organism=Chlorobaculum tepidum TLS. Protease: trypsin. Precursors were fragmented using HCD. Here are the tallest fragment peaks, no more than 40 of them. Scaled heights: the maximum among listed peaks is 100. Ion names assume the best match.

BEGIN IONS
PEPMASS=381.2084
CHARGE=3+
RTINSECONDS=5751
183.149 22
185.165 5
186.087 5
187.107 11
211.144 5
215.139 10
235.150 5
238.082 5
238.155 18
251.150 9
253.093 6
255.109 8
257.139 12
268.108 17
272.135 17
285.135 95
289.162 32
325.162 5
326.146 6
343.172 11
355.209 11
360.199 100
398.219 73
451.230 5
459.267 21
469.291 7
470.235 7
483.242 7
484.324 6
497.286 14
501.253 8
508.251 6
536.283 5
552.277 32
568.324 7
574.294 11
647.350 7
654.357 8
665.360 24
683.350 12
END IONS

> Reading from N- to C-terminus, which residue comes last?
Arginine, symbol R.

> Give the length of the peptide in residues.
The peptide has 10 residues.

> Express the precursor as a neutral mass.
Taking the proton mass 1.00728 off the m/z and then multiplying by 3 gives 1140.603 Da.

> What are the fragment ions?
internal AN 186.09, internal HL 251.15, a2+ 257.14, y2-NH3+ 272.14, b2+ 285.14, y2+ 289.16, y3-NH3+ 343.17, y3+ 360.20, b3+ 398.22, y4+ 459.27, a4+ 469.29, b4+ 497.29, b5+ 568.32, y5+ 574.29, b6+ 683.35

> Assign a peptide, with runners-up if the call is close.
FHLVADVANR
How sure: 99%

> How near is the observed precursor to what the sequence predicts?
A theoretical m/z of 381.2086 puts the error at -0.5 ppm.

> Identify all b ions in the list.
b2, b3, b4, b5 and b6.

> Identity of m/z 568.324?
m/z 568.324 corresponds to b5+, i.e. the first 5 residues (FHLVA), charge 1+.

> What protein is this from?
Probable phosphoketolase (CT1524, Q8KCA0), residues 739 to 748.